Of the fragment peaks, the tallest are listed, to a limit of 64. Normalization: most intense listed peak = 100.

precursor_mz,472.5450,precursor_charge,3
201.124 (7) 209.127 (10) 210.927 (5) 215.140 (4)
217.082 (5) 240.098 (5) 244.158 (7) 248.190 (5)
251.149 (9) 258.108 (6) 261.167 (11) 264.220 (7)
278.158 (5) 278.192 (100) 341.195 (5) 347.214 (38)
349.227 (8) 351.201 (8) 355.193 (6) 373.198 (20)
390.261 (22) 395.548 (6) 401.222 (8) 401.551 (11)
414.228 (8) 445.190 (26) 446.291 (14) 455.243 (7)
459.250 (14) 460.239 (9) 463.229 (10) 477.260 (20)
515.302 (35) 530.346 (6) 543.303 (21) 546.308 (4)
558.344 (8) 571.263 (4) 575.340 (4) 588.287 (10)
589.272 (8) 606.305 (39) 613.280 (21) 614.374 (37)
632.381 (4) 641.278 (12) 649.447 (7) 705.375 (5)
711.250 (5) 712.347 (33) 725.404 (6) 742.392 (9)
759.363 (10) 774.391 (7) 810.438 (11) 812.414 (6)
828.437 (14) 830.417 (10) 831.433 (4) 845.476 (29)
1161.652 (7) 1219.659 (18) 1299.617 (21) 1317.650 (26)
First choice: K[+4.0251]EQSEVS[+79.9663]VS[+79.9663]PR[+6.0201], probability 99%
Modified residues: a SILAC label on K1, phosphorylation on S7, phosphorylation on S9 and a heavy SILAC label on R11
Chemical formula: C45[13C]6H86[2H]4N16O26P2
Calculated monoisotopic mass: 1414.6140 Da
Mass error: -0.6 ppm
Backbone bonds with an ion: 5 of 10
Source protein: Arginine/serine-rich coiled-coil protein 2 (RSRC2, Q7L4I2)
Position in protein: 24-34
Peak annotations: y2 (278.192); b5 (606.305); y3-H3PO4 (347.214); y6-H3PO4 (712.347); y3 (445.190); y5-H3PO4 (613.280); b4 (477.260); b3-NH3 (373.198); b4-H2O (459.250); y2-NH3 (261.167); b5-H2O (588.287); b4-NH3 (460.239); b5-NH3 (589.272); b2-H2O (244.158); b7-H3PO4 (774.391); int. EQ (258.108); b6 (705.375); int. SE (217.082); y5 (711.250); int. EQ-H2O (240.098)

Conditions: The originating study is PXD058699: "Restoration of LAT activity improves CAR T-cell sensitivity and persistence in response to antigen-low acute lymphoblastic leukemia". This one is from Homo sapiens. The protein sample was treated with trypsin for digestion. Note that the instrument was Q Exactive HF-X. Fragment m/z values are singly charged equivalents where a charge could be assigned, and as recorded otherwise.